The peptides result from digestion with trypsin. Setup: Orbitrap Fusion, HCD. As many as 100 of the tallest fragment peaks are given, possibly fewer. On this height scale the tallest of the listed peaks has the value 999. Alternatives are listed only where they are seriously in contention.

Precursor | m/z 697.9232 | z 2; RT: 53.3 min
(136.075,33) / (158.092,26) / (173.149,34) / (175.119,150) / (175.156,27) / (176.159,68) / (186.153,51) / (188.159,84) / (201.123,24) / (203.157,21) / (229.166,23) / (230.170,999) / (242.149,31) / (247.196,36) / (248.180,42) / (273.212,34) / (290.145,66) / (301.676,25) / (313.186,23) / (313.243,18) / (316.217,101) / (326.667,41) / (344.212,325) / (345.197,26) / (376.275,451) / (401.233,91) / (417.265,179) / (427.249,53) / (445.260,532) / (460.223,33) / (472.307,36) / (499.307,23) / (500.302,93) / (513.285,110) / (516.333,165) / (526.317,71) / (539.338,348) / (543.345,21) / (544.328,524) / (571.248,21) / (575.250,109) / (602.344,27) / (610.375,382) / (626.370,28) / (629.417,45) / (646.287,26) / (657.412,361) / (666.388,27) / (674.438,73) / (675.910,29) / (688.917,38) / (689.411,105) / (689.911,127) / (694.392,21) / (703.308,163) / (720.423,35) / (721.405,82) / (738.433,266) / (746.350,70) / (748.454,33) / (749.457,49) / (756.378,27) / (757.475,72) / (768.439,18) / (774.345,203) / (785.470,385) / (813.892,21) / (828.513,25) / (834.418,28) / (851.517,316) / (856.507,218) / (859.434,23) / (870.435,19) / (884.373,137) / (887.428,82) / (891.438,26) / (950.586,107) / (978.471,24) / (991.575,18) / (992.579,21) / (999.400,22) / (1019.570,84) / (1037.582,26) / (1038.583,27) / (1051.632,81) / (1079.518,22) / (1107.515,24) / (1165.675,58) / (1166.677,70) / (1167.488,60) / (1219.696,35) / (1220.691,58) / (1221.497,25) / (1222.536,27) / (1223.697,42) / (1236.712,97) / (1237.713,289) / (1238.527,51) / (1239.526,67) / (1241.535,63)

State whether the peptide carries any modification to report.
Yes; a TMT 6/10/11-plex tag on the N-terminus and a TMT 6/10/11-plex tag on K8.

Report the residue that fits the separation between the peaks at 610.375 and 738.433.
A gap of 128.058 fits glutamine (Q), residue mass 128.059.

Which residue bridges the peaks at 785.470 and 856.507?
The interval measures 71.037 and matches alanine (A), residue mass 71.037.

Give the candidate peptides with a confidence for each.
{"(tmt)-NTVLQAYK(tmt)": "firm, 99%"}

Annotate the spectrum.
- 136.075: imm(Y)
- 201.123: int. TV
- 230.170: cleaved tag
- 242.149: int. LQ
- 313.186: int. LQA
- 316.217: a1
- 344.212: b1
- 376.275: y1
- 417.265: a2
- 427.249: b2-H2O
- 445.260: b2
- 516.333: a3
- 526.317: y7++
- 539.338: y2
- 544.328: b3
- 610.375: y3
- 629.417: a4
- 657.412: b4
- 688.917: prec-H2O++
- 689.411: prec-NH3++
- 689.911: prec-NH3++ 13C
- 720.423: y4-H2O
- 721.405: y4-NH3
- 738.433: y4
- 757.475: a5
- 768.439: b5-NH3
- 785.470: b5
- 828.513: a6
- 851.517: y5
- 856.507: b6
- 950.586: y6
- 991.575: a7
- 992.579: a7 13C
- 1019.570: b7
- 1051.632: y7

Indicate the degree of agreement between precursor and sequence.
m/z calculated: 697.9240. Resulting error: -1.2 ppm.